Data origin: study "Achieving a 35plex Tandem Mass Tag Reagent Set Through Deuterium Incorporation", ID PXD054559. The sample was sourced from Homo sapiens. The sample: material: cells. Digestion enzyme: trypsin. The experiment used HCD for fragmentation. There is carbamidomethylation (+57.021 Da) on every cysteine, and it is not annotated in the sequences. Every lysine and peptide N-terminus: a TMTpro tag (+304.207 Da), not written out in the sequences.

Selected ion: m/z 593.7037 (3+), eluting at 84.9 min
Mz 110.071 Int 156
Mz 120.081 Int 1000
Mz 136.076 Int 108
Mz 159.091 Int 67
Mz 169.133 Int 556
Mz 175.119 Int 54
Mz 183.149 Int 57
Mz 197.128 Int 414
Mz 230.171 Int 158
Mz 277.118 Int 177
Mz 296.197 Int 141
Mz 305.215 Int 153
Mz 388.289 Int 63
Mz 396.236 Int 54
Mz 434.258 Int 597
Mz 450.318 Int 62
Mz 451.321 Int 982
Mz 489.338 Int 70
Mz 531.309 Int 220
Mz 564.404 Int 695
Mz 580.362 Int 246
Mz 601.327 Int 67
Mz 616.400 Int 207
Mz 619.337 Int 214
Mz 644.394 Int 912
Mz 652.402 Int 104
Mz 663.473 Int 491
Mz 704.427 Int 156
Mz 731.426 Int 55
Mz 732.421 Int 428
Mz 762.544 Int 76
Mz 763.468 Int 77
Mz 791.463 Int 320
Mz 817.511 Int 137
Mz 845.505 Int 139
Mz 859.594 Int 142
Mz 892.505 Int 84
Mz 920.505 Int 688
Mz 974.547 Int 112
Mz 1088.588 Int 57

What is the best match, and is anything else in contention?
1. EPIFEPVVLK: 99%

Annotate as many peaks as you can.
{"immonium F": 120.081, "y1": 451.321, "b3": 644.394, "y2": 564.404, "b5": 920.505, "b1": 434.258, "int(PV-CO)": 169.133, "y3": 663.473, "int(PV)": 197.128, "b4": 791.463, "b2": 531.309, "a3": 616.400, "int(FE)": 277.118, "tag ion": 305.215, "y5": 859.594, "int(PVV)": 296.197, "a5": 892.505, "a4": 763.468, "y4": 762.544}

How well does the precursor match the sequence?
The calculated m/z comes out at 593.7019, for an error of +3.0 ppm.